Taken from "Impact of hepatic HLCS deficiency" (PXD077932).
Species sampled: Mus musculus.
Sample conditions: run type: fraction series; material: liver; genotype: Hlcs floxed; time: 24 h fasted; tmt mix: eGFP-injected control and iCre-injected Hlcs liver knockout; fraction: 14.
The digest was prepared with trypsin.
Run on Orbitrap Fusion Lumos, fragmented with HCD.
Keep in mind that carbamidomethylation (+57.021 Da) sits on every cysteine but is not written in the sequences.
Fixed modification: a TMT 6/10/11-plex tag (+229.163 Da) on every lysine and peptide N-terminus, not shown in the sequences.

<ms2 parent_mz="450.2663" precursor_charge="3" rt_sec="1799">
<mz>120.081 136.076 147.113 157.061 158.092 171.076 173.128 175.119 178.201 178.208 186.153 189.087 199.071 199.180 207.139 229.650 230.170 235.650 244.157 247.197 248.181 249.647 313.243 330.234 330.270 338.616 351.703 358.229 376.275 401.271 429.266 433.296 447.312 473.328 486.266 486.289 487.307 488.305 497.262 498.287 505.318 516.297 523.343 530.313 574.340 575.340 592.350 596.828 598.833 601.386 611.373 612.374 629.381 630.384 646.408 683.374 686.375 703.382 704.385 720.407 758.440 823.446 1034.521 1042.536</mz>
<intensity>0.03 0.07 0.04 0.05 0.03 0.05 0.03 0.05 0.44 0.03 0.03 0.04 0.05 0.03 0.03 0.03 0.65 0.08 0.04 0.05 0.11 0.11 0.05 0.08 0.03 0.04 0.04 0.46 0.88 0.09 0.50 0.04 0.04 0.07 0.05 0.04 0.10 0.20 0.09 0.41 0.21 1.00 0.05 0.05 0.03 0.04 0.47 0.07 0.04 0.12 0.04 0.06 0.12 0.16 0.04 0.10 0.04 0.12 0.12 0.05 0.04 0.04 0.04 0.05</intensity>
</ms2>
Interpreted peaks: {"376.275": "y1 +K", "505.318": "y2 +E", "592.350": "y3 +S", "720.407": "y4 +Q", "358.229": "b1 +Q", "429.266": "b2 +A", "516.297": "b3 +S", "629.381": "b4 +L", "487.307": "y2-H2O", "244.157": "y2-H2O^2", "574.340": "y3-H2O", "703.382": "y4-NH3", "351.703": "y4-H2O^2", "498.287": "b3-H2O", "611.373": "b4-H2O", "330.234": "a1", "401.271": "a2", "488.305": "a3", "601.386": "a4", "230.170": "tag ion"}
Top candidate: QASLQSEK
Match confidence: confident
Molecular formula: C52[13C]8H103N13[15N]2O19; Precursor error: +0.5 ppm; Intensity explained: 67%; Cleavages seen: 7 of 7; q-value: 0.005; From protein: Melanoma inhibitory activity protein 2 (Mia2, Q91ZV0); Residues: 956-963; Taxon: Mus musculus; Measured neutral mass: 1347.777 Da; Order not fixed by the main ion series: none